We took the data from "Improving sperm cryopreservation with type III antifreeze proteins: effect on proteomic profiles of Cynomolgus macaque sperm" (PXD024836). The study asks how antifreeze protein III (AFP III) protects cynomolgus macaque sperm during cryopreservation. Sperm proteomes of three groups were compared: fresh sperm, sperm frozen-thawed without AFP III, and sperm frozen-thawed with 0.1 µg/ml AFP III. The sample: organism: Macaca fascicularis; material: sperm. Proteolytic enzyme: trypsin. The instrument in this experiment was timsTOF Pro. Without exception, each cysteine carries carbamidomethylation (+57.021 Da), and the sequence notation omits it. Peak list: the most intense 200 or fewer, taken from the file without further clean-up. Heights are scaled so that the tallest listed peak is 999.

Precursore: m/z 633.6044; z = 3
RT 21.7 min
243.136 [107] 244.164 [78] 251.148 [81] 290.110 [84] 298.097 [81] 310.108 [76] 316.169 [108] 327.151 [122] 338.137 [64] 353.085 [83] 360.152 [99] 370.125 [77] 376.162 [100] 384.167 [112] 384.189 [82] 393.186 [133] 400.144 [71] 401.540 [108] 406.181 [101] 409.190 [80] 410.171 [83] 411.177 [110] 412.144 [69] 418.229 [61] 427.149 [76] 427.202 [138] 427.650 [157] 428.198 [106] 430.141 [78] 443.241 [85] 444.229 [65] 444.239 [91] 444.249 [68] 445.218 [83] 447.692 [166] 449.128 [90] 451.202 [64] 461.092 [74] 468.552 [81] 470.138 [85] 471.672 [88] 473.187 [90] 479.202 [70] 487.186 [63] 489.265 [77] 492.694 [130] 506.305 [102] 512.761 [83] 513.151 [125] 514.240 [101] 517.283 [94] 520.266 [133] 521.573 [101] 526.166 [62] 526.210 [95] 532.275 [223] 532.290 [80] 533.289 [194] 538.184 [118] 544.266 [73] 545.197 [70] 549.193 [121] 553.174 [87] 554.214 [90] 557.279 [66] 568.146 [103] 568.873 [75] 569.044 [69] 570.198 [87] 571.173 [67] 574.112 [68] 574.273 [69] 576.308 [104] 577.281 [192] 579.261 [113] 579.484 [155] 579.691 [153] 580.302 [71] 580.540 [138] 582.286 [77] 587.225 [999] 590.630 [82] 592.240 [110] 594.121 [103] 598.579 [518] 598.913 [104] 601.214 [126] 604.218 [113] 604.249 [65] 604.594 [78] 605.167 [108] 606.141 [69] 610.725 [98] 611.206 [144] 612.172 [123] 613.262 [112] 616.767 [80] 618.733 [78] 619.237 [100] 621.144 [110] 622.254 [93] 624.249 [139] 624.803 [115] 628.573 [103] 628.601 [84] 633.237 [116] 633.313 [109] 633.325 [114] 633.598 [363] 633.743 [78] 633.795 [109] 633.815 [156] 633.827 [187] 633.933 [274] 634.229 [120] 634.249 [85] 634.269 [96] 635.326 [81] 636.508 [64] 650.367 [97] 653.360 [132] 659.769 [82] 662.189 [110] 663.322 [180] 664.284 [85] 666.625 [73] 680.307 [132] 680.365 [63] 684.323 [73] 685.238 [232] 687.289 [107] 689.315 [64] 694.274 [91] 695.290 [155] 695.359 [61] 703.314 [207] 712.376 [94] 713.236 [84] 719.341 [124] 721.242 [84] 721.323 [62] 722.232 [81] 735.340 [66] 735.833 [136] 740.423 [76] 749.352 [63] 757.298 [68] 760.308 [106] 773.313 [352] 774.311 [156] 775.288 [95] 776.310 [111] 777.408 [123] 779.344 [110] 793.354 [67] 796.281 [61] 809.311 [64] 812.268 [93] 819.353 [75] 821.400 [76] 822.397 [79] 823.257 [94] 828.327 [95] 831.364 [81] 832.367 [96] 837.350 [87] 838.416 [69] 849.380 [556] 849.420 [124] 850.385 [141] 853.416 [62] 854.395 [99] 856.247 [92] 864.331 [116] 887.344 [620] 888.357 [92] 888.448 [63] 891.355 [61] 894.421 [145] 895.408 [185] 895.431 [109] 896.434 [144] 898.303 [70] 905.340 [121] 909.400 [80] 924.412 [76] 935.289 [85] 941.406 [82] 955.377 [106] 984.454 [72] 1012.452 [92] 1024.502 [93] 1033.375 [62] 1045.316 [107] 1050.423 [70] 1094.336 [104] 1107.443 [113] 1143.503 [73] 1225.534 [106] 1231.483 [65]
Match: AHQ(-nh3)LVMEGYNWCHDR
Assignment confidence: 70%
Annotated peaks: 409.190 y3-18; 410.171 y3-17; 427.202 y3; 532.290 b5; 554.214 y8^2; 570.198 y4-17; 587.225 y4; 618.733 y9^2; 619.237 y9^2 iso1; 633.598 prec^3; 635.326 a6; 663.322 b6; 773.313 y5; 774.311 y5 iso1; 831.364 b8-18; 832.367 b8-17; 837.350 y13-17^2; 849.380 b8; 850.385 b8 iso1; 887.344 y6; 984.454 a9; 1012.452 b9; 1033.375 y7-17; 1050.423 y7; 1107.443 y8